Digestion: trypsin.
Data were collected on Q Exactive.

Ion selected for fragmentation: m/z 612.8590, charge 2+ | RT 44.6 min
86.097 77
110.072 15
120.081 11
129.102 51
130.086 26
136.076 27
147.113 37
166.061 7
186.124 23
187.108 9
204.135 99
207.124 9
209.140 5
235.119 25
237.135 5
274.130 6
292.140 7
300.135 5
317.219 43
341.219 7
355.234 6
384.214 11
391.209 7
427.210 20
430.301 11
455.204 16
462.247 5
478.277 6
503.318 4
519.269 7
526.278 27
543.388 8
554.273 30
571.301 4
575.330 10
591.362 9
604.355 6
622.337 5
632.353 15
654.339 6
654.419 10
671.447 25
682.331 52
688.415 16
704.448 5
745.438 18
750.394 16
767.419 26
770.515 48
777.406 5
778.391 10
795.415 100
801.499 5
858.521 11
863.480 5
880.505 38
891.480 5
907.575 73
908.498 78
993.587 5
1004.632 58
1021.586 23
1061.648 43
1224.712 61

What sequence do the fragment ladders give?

Precursor record: m/z 612.8590 | charge 2+ | neutral mass 1223.703 Da.

y series, C-terminal end first, starting from the mass of water plus a proton (19.018):
y1 147.113: +128.095 = K
y2 204.135: +57.022 = G
y3 317.219: +113.084 = L/I
y4 430.301: +113.082 = L/I
y5 543.388: +113.087 = L/I
y6 671.447: +128.059 = Q
y7 770.515: +99.068 = V
y8 907.575: +137.060 = H
y9 1004.632: +97.057 = P
y10 1061.648: +57.016 = G
Remaining mass between the last y ion and MH+: 163.06 = Y

b series, N-terminal end first, starting from the mass of a proton (1.007):
b? 455.204: +454.197 = an open gap
b? 554.273: +99.069 = V
b? 682.331: +128.058 = Q
b? 795.415: +113.084 = L/I
b? 908.498: +113.083 = L/I
b? 1021.586: +113.088 = L/I
From the last b ion to the whole peptide (MH+, less water): 185.11 = a gap that may be G + K (this step gives no order)

The matching peptide is YGPHVQLLLGK; 1223.703 Da is its calculated mass. Telling L from I takes more than these masses.

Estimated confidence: near certain
Annotation: {"y1": 147.113, "y2": 204.135, "y3": 317.219, "y4": 430.301, "y5": 543.388, "y6": 671.447, "y7": 770.515, "y8": 907.575, "y9": 1004.632, "y10": 1061.648, "b4": 455.204, "b5": 554.273, "b6": 682.331, "b7": 795.415, "b8": 908.498, "b9": 1021.586, "y1-H2O": 129.102, "y1-NH3": 130.086, "y2-H2O": 186.124, "y2-NH3": 187.108, "y6-NH3": 654.419, "b3-H2O": 300.135, "b7-H2O": 777.406, "b7-NH3": 778.391, "b8-NH3": 891.480, "a4": 427.210, "a5": 526.278, "a6": 654.339, "a7": 767.419, "a8": 880.505, "a9": 993.587, "prec": 1224.712, "internal PH-CO": 207.124, "internal HV-CO": 209.140, "internal PH": 235.119, "internal HV": 237.135, "internal GPH": 292.140, "internal VQL": 341.219, "internal QLL": 355.234, "internal GPHV": 391.209, "internal PHVQ": 462.247, "internal HVQL": 478.277, "internal PHVQL": 575.330, "internal PHVQLL": 688.415, "imm(L/I)": 86.097, "imm(H)": 110.072, "imm(Y)": 136.076}